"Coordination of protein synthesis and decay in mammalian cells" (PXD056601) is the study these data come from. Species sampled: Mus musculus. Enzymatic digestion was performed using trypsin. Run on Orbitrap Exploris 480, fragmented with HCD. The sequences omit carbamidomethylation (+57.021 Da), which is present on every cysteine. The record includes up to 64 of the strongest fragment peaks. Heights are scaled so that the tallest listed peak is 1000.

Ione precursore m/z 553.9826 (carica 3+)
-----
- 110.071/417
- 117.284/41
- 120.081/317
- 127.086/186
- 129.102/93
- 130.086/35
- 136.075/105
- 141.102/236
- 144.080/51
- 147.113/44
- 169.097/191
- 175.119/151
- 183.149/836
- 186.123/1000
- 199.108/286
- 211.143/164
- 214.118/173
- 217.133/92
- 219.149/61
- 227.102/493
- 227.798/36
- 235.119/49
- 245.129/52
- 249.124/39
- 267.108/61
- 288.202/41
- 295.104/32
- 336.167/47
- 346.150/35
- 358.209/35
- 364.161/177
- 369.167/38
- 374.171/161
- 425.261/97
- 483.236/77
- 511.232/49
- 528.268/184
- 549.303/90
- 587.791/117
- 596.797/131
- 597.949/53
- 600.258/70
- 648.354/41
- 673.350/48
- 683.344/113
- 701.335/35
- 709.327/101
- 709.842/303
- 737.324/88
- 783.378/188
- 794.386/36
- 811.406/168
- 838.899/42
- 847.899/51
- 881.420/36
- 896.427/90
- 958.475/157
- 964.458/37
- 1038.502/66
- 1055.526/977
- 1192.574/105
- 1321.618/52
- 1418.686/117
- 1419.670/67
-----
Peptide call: LKENYILLSIDGPGK
Posterior probability: 0.60
Other possibilities: something else, probability 0.40
Precursor neutral mass: 1658.926 Da
Fragment annotation:
129.102,y1-H2O+
130.086,y1-NH3+
136.075,imm. Y
147.113,y1+
186.123,y2-H2O+
358.209,y4+
673.350,y7+
Apparently also in the isolation window: NVPLPEFPEHPFQEEHLR (4+, m/z 554.53): y1+ 175.119, b2+ 214.118, y2+ 288.202, y3+ 425.261, y5+ 683.344, y6+ 811.406, y7+ 958.475, y8+ 1055.526, y11+ 1418.686